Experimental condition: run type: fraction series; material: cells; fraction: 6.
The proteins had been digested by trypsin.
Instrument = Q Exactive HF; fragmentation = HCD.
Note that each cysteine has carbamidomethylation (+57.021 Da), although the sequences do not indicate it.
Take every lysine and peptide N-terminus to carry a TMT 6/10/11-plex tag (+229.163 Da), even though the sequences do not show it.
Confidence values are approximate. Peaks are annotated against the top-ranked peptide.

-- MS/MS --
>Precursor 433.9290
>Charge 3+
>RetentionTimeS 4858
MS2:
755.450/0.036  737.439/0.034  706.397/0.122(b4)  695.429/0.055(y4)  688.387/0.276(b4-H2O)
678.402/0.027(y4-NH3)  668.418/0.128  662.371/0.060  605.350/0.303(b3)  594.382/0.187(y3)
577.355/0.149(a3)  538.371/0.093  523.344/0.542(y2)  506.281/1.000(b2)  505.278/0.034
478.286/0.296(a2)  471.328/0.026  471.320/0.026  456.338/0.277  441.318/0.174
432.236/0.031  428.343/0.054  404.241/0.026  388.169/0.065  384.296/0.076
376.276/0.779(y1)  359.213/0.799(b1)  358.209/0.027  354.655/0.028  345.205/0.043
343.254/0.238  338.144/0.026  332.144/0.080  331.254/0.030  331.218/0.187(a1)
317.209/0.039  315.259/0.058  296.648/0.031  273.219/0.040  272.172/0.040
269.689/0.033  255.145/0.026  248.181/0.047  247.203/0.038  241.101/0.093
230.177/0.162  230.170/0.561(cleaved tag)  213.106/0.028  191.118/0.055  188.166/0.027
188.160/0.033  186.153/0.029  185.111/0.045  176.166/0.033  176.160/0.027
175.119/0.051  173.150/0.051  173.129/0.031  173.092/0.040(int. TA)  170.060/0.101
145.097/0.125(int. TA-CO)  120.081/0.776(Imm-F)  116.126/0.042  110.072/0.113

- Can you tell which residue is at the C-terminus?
  K = lysine.

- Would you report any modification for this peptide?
  No.

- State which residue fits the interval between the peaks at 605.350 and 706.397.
  The match is threonine (T): gap 101.047, residue mass 101.048.

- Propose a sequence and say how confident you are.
  EFVTAFK (confidence 99%)